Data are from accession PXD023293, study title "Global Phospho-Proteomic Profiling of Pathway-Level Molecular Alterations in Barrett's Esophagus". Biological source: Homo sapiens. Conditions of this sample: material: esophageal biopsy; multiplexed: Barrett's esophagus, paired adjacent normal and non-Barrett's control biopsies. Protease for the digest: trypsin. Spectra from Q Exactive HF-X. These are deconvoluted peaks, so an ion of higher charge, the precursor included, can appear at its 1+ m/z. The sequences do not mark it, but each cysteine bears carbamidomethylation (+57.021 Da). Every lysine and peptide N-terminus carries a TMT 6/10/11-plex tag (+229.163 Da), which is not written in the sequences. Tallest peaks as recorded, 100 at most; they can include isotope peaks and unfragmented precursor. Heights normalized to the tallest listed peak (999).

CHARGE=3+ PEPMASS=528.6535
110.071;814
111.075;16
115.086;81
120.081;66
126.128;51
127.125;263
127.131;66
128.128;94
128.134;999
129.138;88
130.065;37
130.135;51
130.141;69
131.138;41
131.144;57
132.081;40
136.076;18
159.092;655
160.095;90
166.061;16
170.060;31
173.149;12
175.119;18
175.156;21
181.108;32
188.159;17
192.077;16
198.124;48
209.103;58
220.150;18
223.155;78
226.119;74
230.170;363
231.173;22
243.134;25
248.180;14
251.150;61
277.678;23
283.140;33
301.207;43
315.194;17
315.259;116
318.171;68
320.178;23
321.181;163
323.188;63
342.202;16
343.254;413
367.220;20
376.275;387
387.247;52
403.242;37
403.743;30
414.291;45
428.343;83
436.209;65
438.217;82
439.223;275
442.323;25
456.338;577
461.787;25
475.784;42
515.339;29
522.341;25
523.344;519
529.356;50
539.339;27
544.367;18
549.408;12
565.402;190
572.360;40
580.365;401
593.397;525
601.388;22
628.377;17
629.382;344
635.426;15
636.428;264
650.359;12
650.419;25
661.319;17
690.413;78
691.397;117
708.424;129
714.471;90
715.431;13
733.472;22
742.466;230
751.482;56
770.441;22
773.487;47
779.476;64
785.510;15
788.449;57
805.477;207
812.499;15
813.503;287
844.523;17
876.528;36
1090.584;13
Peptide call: LIHWPQGFK, almost certain
Elemental formula: C72[13C]8H120N16[15N]2O15; Calculated mass: 1582.9390 Da; Error: -0.2 ppm; Share of listed intensity explained: 72%; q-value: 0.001; Measured neutral mass: 1582.939 Da; Termini: one end was not made by the enzyme
Matched peaks: 128.134 = reporter | 110.071 = H immonium | 159.092 = W immonium | 456.338 = b2 | 593.397 = b3 | 523.344 = y2 | 343.254 = b1 | 580.365 = y3 | 376.275 = y1 | 230.170 = whole tag | 127.125 = reporter | 805.477 = y5 | 565.402 = a3 | 708.424 = y4 | 691.397 = y4-NH3 | 315.259 = a1 | 128.128 = reporter | 160.095 = W immonium M+1 | 129.138 = reporter | 428.343 = a2 | 690.413 = y4-H2O | 223.155 = internal IH-CO | 226.119 = internal PQ | 130.141 = reporter | 120.081 = F immonium | 127.131 = reporter | 779.476 = b4 | 251.150 = internal IH | 788.449 = y5-NH3 | 131.144 = reporter | 751.482 = a4 | 126.128 = reporter | 130.135 = reporter | 198.124 = internal PQ-CO | 131.138 = reporter | 403.242 = y5++ | 876.528 = b5 | 283.140 = internal PQG | 403.743 = y5++ M+1 | 231.173 = whole tag M+1 | 111.075 = H immonium M+1